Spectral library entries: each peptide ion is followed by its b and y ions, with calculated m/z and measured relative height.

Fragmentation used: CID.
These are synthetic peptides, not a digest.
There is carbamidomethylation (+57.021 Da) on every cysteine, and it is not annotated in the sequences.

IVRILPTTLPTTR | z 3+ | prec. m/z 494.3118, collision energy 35
138.59 1 y2 2+
175.12 6 y1
185.13 3 b3 2+
189.11 2 y3 2+
213.16 3 b2
237.64 244 y4 2+
241.68 2 b4 2+
276.17 9 y2
294.18 39 y5 2+
298.22 12 b5 2+
344.70 14 y6 2+
346.74 12 b6 2+
369.26 8 b3
377.21 38 y3
395.23 7 y7 2+
397.27 32 b7 2+
443.75 61 y8 2+
447.79 190 b8 2+
474.27 999 y4
482.34 601 b4
500.30 1 y9 2+
504.33 215 b9 2+
552.86 7 b10 2+
587.35 49 y5
595.43 86 b5
603.38 3 b11 2+
653.91 3 b12 2+
684.42 5 y12 2+
688.40 21 y6
692.48 1 b6
789.45 6 y7
793.53 17 b7
886.50 5 y8
894.58 81 b8
1007.66 32 b9

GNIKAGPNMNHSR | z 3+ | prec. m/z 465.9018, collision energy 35
172.07 306 b2
175.12 41 y1
200.11 69 y3 2+
207.13 6 b4 2+
257.13 171 y4 2+
262.15 198 y2
271.16 2 b6 2+
285.16 123 b3
319.68 10 b7 2+
322.65 156 y5 2+
376.71 23 b8 2+
379.67 25 y6 2+
399.21 375 y3
413.25 60 b4
428.20 329 y7 2+
442.23 68 b9 2+
456.71 561 y8 2+
484.29 240 b5
492.23 950 y9 2+
499.25 15 b10 2+
513.25 499 y4
541.31 110 b6
556.27 999 y10 2+
567.78 84 b11 2+
611.29 65 b12 2+
612.82 943 y11 2+
638.36 9 b7
644.29 177 y5
669.84 14 y12 2+
752.40 258 b8
758.34 59 y6
855.39 20 y7
883.45 44 b9
912.41 43 y8
983.45 42 y9
997.49 26 b10
1111.54 1 y10

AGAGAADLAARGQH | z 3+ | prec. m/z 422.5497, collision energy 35
129.07 36 b2
156.08 16 y1
171.08 1 y3 2+
200.10 64 b3
249.13 1 y4 2+
257.12 37 b4
284.65 8 y5 2+
320.17 11 y6 2+
328.16 88 b5
341.16 4 y3
376.71 64 y7 2+
399.20 70 b6
434.23 83 y8 2+
463.25 3 b11 2+
469.74 373 y9 2+
491.76 1 b12 2+
497.26 6 y4
505.26 193 y10 2+
514.23 7 b7
533.77 999 y11 2+
555.79 9 b13 2+
568.30 10 y5
569.29 462 y12 2+
597.80 250 y13 2+
627.31 3 b8
639.33 5 y6
698.35 2 b9
752.42 4 y7
769.38 1 b10
867.44 1 y8
982.51 3 b12

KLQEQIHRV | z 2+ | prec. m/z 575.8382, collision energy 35
242.19 109 b2
250.15 1 b4 2+
274.19 283 y2
370.24 55 b3
391.22 17 y6 2+
411.25 424 y3
439.25 17 b7 2+
455.25 152 y7 2+
499.29 164 b4
511.79 854 y8 2+
517.30 999 b8 2+
524.33 218 y4
627.35 20 b5
652.39 406 y5
740.43 160 b6
781.43 392 y6
877.49 235 b7
909.49 536 y7
1022.57 247 y8
1033.59 20 b8

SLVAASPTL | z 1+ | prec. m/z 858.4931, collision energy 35
300.19 20 b3
330.20 276 y3
371.23 36 b4
417.23 383 y4
442.27 82 b5
488.27 85 y5
529.30 999 b6
559.31 187 y6
626.35 42 b7
658.38 195 y7
727.40 204 b8
771.46 1 y8

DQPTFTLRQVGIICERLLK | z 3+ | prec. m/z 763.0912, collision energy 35
244.09 34 b2
260.20 5 y2
341.15 5 b3
373.28 5 y3
409.73 8 y6 2+
442.19 6 b4
466.27 26 y7 2+
480.25 8 b8 2+
522.82 11 y8 2+
529.38 23 y4
544.28 8 b9 2+
551.33 14 y9 2+
589.26 9 b5
593.81 10 b10 2+
600.86 10 y10 2+
622.33 14 b11 2+
658.42 24 y5
664.89 20 y11 2+
678.87 28 b12 2+
690.31 22 b6
735.41 83 b13 2+
742.94 41 y12 2+
799.48 20 y13 2+
803.39 16 b7
815.42 8 b14 2+
818.46 62 y6
850.01 75 y14 2+
879.95 12 b15 2+
923.54 86 y15 2+
931.54 52 y7
958.00 15 b16 2+
959.49 21 b8
974.06 43 y16 2+
1014.54 93 b17 2+
1022.59 999 y17 2+
1044.62 20 y8
1071.08 59 b18 2+
1086.62 2 y18 2+
1087.55 5 b9
1101.64 52 y9
1186.62 8 b10
1200.71 3 y10
1243.64 5 b11
1328.77 3 y11
1356.73 7 b12
1469.81 1 b13
1758.88 1 b15

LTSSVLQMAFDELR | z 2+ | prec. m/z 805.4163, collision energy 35
288.20 38 y2
302.17 3 b3
389.20 15 b4
417.25 64 y3
441.21 7 y7 2+
488.27 85 b5
505.24 5 y8 2+
532.27 121 y4
561.78 29 y9 2+
601.36 57 b6
611.32 20 y10 2+
654.83 34 y11 2+
679.34 234 y5
698.35 212 y12 2+
729.41 81 b7
748.87 72 y13 2+
750.38 330 y6
860.45 71 b8
881.42 470 y7
931.49 72 b9
1009.48 463 y8
1078.56 55 b10
1122.56 999 y9
1193.59 47 b11
1221.63 101 y10
1308.66 72 y11
1322.63 32 b12
1395.69 62 y12
1435.71 30 b13
1496.74 4 y13